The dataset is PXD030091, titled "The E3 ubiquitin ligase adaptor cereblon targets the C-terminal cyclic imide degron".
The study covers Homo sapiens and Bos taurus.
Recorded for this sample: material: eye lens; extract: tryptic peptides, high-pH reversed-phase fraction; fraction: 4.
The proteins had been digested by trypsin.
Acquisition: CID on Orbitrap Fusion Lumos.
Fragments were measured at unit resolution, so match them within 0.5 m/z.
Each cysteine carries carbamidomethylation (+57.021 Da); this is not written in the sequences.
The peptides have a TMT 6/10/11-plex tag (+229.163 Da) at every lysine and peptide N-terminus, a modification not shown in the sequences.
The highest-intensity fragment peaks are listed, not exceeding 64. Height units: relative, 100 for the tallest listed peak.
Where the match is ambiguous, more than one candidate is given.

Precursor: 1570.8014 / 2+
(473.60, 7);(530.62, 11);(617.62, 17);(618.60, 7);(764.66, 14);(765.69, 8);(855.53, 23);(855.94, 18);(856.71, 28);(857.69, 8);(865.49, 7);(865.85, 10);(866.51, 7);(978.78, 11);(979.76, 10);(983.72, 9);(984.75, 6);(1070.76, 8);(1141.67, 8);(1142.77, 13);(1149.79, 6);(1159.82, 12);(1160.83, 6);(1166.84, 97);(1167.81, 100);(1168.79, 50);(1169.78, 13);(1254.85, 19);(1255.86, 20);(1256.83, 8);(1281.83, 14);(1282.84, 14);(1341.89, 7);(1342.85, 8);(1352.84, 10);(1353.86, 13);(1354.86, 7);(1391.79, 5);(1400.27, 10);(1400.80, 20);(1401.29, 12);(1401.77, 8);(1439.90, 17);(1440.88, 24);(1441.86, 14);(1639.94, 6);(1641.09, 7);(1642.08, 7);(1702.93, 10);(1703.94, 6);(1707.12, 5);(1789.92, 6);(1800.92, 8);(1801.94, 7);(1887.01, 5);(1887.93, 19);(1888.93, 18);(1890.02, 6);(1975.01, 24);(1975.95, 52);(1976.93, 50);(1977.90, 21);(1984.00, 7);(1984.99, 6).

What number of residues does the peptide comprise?
26 amino acid residues.

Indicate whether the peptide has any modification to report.
No.

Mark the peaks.
473.60,y2 +PK
530.62,y3 +G
617.62,y4 +S
764.66,y5 +F
865.85,y6 +T
978.78,y7 +L
1166.84,y9 +GM
1281.83,y10 +D
1352.84,y11 +A
1439.90,y12 +S
1639.94,y14 +SL
1887.01,y16 +SC
855.53,b6
983.72,b7 +Q
1070.76,b8 +S
1141.67,b9 +A
1254.85,b10 +L
1341.89,b11 +S
1975.01,b17
1149.79,y9-17
618.60,y4 M+1
765.69,y5 M+1
984.75,b7 M+1
1641.09,y14 M+1

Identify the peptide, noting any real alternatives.
LPSNVDQSALSCSLSADGMLTFSGPK
Match confidence: 0.99
Alternatives: none in contention

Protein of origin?
Alpha-crystallin A chain (CRYAA, P02470, Bos taurus), residues 120 to 145.